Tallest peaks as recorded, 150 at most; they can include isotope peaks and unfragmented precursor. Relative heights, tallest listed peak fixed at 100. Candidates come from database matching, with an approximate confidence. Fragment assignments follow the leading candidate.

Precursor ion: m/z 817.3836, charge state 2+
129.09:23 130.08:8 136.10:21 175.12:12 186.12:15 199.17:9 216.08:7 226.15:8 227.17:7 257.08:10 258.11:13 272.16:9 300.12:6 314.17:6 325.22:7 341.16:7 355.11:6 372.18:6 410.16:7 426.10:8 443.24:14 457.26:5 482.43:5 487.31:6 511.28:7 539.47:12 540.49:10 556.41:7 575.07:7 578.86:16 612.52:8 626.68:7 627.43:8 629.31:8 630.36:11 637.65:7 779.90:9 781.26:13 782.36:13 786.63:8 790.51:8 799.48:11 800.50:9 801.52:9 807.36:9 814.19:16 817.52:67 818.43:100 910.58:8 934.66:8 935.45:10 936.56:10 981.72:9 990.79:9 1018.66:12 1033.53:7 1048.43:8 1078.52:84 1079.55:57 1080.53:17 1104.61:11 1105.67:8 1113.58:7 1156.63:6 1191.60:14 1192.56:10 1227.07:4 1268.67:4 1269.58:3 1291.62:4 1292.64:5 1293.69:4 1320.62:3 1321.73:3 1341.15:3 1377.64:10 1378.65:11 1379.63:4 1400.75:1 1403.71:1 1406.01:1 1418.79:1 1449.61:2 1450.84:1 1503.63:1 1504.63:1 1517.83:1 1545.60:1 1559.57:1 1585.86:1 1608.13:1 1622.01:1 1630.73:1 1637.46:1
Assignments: 136.10 -> Y immonium; 175.12 -> y1; 186.12 -> b2; 257.08 -> b3; 272.16 -> y2; 314.17 -> b4; 426.10 -> b5-NH3; 443.24 -> b5; 482.43 -> y8-H2O^2; 556.41 -> b6; 781.26 -> y6; 1078.52 -> y9; 1079.55 -> y9 13C; 1191.60 -> y10; 1192.56 -> y10 13C; 1320.62 -> y11; 1321.73 -> y11 13C; 1377.64 -> y12
Leading candidate: NAAGELPTVECYNPR
Assignment confidence: 0.99
Molecular formula: C69H108N20O24S
Calculated monoisotopic mass: 1632.7566 Da
Bonds covered: 8 of 14
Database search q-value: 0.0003

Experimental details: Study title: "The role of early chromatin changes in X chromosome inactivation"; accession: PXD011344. The sample derives from Mus musculus. The study examines the order of chromatin and transcription changes during X chromosome loss of activity, induced by doxycycline-driven Xist expression in female mouse embryonic stem cells. To find HDAC3 interaction partners, anti-FLAG immunoprecipitations from endogenously 3xFLAG-tagged HDAC3 cells were compared with untagged parental cells by label-free mass spectrometry, in five replicates each. The sample: strain: TX1072 female embryonic stem cell line or derived clone; material: embryonic stem cell nuclear extract; extract: anti-FLAG immunoprecipitation, on-bead digest. Cleavage enzyme: trypsin. Which instrument and fragmentation? Orbitrap Fusion and HCD. Expect fragment mass errors of up to 0.5 m/z.